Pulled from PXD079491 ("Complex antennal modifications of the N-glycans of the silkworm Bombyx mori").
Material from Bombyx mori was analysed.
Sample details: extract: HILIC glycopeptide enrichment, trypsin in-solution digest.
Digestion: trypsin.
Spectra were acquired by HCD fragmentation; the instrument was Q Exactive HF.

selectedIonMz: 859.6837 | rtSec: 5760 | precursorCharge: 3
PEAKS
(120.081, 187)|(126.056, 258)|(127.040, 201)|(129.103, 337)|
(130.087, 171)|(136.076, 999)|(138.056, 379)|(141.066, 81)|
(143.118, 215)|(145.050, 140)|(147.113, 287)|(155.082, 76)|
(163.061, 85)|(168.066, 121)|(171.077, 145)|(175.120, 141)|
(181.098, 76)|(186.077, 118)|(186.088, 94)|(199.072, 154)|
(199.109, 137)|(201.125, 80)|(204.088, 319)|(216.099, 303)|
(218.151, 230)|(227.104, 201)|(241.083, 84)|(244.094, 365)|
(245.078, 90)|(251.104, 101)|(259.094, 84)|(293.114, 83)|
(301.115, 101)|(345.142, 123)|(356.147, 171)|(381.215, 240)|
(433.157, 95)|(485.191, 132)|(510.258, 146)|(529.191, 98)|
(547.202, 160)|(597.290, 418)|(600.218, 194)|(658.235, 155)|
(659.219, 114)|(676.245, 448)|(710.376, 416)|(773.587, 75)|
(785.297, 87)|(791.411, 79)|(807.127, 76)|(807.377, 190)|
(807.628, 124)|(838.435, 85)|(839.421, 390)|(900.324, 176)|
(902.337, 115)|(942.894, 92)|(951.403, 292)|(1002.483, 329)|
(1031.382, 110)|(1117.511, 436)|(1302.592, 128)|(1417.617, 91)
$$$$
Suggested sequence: [Carbamidomethyl]-GETSDEPEEEDGQDYELSEYAK [70%]
Matched peaks: 147.113 -> y1 +K; 218.151 -> y2 +A; 381.215 -> y3 +Y; 510.258 -> y4 +E; 597.290 -> y5 +S; 710.376 -> y6 +L; 839.421 -> y7 +E; 1002.483 -> y8 +Y; 1117.511 -> y9 +D; 1302.592 -> y11 +GQ; 1417.617 -> y12 +D; 951.403 -> y16(2+); 244.094 -> b2 +[Carbamidomethyl]-GE; 345.142 -> b3 +T; 547.202 -> b5 +SD; 676.245 -> b6 +E; 902.337 -> b8 +PE; 1031.382 -> b9 +E; 129.103 -> y1-H2O; 130.087 -> y1-NH3; 201.125 -> y2-NH3; 942.894 -> y16-NH3(2+); 529.191 -> b5-H2O; 658.235 -> b6-H2O; 216.099 -> a2; 186.088 -> int(GQ); 199.109 -> int(EP-CO); 227.104 -> int(EP); 241.083 -> int(EE-H2O); 245.078 -> int(DE); 259.094 -> int(EE); 293.114 -> int(YE); 301.115 -> int(DGQ); 356.147 -> int(EPE); 433.157 -> int(ETSD); 485.191 -> int(EPEE); 600.218 -> int(PEEED); 136.076 -> Y immonium